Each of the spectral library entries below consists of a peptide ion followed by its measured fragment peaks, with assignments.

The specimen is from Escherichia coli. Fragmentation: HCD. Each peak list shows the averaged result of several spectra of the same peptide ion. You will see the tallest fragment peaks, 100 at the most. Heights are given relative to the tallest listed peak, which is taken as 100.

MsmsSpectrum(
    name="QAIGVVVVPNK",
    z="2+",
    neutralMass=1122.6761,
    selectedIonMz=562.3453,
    peaks={101.072: (6.4, "a1"), 102.056: 9.3, 110.072: 100.0, 115.087: 6.2, 120.081: 21.8, 129.103: (46.0, "y1-H2O"), 130.087: (29.7, "y1-NH3"), 132.077: 15.4, 133.061: 5.0, 136.076: 9.0, 138.066: 5.6, 147.113: (45.5, "y1"), 155.082: 11.6, 159.092: 6.4, 172.108: (13.5, "a2"), 175.120: 6.8, 182.093: (11.1, "b2-H2O"), 183.150: 5.4, 185.129: 14.4, 187.145: 6.5, 197.129: 5.4, 200.104: (16.6, "b2"), 201.124: 7.8, 209.056: 5.0, 212.103: 11.7, 215.140: 12.5, 216.098: 5.5, 219.150: 11.1, 221.104: 8.2, 226.083: 11.2, 232.130: 8.3, 239.114: 30.5, 240.135: 11.0, 242.078: 13.4, 243.109: 9.6, 244.094: 7.4, 247.145: 10.1, 249.099: 17.1, 256.166: (6.4, "GVV internal"), 258.124: 7.3, 258.146: 31.6, 260.088: 14.6, 260.197: 8.3, 261.157: (6.8, "y2"), 266.162: 7.3, 267.109: 58.1, 276.156: 20.3, 284.172: 16.9, 287.176: 7.2, 296.161: (10.1, "b3-NH3"), 313.188: (6.5, "b3"), 320.136: 22.2, 332.197: 25.2, 338.147: 17.8, 341.182: (6.0, "y3-NH3"), 345.178: 9.7, 349.151: 9.0, 353.182: (11.9, "b4-NH3"), 355.235: (13.5, "GVVV internal"), 358.209: (65.0, "y3"), 360.677: 7.6, 369.683: 4.8, 373.172: 8.0, 373.282: 5.2, 387.167: 6.5, 389.240: 13.9, 403.272: 5.2, 424.256: 4.9, 451.267: (5.1, "b5-H2O"), 452.252: (5.0, "b5-NH3"), 454.246: 6.2, 457.277: (11.4, "y4"), 490.288: 24.0, 496.231: 7.6, 522.211: 10.7, 524.226: 18.1, 539.330: 11.4, 550.336: (7.6, "b6-H2O"), 556.347: (5.8, "y5"), 583.289: 5.3, 603.372: 12.4, 609.316: 5.2, 637.311: 17.0, 638.400: 16.2, 649.405: (10.5, "b7-H2O"), 655.415: (10.3, "y6"), 720.348: 25.2, 721.425: 16.6, 738.358: 14.1, 748.473: (5.2, "b8-H2O"), 751.484: 16.4, 753.418: 5.9, 789.453: 7.0, 811.505: (9.8, "y8"), 833.433: 5.5, 849.434: 5.1, 851.444: 7.5, 860.489: 24.1, 884.490: 13.9, 989.533: 19.4}
)
Certainty: 0.99

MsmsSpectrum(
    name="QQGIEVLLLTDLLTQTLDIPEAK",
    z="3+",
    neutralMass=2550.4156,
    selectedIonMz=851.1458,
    peaks={9.000: 3.1, 10.000: 3.1, 11.000: 2.9, 12.000: 1.3, 13.000: 2.8, 14.000: 2.0, 16.000: 2.1, 17.000: 1.5, 175.119: 34.8, 187.145: 18.2, 197.129: 60.2, 199.108: (22.8, "PE-CO internal"), 199.181: (16.5, "LL-CO internal"), 200.139: (17.9, "y2-H2O"), 201.124: (23.4, "y2-NH3"), 212.103: 21.1, 213.087: 17.3, 213.160: (39.1, "VL internal"), 217.082: (16.4, "TD internal"), 218.150: (100.0, "y2"), 227.103: (58.5, "PE internal"), 227.176: (20.7, "LL internal"), 239.114: (9.6, "b2-H2O"), 240.098: (20.6, "b2-NH3"), 243.134: (24.1, "IE internal"), 257.125: (15.9, "b2"), 277.118: 16.2, 288.203: 6.0, 297.120: (27.1, "b3-NH3"), 298.140: (44.8, "PEA internal"), 300.155: (19.1, "GIE internal"), 310.213: 20.2, 312.156: 22.1, 313.151: 16.3, 316.151: 10.8, 325.187: 12.7, 326.171: (27.8, "DIP internal"), 329.183: (14.2, "y3-H2O"), 344.181: 34.5, 347.193: (13.5, "y3"), 382.209: 55.1, 384.717: 15.5, 399.225: (15.0, "GIEV internal"), 410.203: (48.7, "b4-NH3"), 426.236: (25.0, "y4-H2O"), 435.273: 13.9, 440.211: 9.1, 441.258: 33.7, 445.249: 73.5, 458.224: (15.9, "QTLD internal"), 488.795: 7.5, 497.801: 32.3, 510.252: 34.6, 512.310: 11.3, 527.286: 9.0, 539.246: (39.5, "b5-NH3"), 539.320: (36.9, "y5-H2O"), 558.337: 17.2, 559.270: 20.5, 564.315: 19.0, 625.395: 9.9, 637.328: (17.8, "b6-H2O"), 638.316: (40.7, "b6-NH3"), 654.346: (23.4, "y6-H2O"), 655.340: (41.6, "b6"), 673.358: 23.8, 734.420: 81.5, 750.413: (27.8, "b7-H2O"), 751.402: (42.6, "b7-NH3"), 762.394: 10.5, 768.424: (71.3, "b7"), 786.443: 22.1, 833.492: 51.5, 853.516: (8.4, "a8"), 863.500: (29.4, "b8-H2O"), 864.490: (41.0, "b8-NH3"), 881.509: (81.9, "b8"), 887.492: 31.0, 947.576: 26.3, 976.586: (10.6, "b9-H2O"), 977.579: (15.5, "b9-NH3"), 996.541: (15.1, "y9-H2O"), 997.522: (27.2, "y9-NH3"), 1014.550: (34.5, "y9"), 1095.643: (9.9, "b10"), 1097.584: (19.0, "y10-H2O"), 1115.597: (88.1, "y10"), 1192.658: (31.4, "b11-H2O"), 1210.671: (54.8, "b11"), 1228.674: (33.5, "y11"), 1280.706: 42.0, 1305.742: (12.4, "b12-H2O"), 1323.757: (18.8, "b12"), 1418.827: (7.8, "b13-H2O"), 1557.843: (8.1, "y14")}
)
Certainty: 0.99